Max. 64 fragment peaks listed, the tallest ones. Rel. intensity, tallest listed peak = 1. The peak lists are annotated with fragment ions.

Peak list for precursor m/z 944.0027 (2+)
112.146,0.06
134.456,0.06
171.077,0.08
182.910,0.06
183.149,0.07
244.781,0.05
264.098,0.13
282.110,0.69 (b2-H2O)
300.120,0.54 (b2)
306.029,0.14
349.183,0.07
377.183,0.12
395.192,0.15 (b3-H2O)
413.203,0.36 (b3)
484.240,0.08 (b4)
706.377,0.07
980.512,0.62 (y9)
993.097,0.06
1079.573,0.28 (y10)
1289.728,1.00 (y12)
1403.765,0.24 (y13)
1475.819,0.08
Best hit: (ac)-EQLANPIVSSGNSLFLR, 35%; else another sequence or form, 65%

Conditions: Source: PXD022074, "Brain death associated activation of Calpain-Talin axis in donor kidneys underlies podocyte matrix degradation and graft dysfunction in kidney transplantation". Sample organism: Homo sapiens. Sample conditions: run type: fraction series; material: kidney cortex biopsy, pooled; fraction: gel slice 02. The enzyme used for digestion was trypsin. The data come from Q Exactive HF.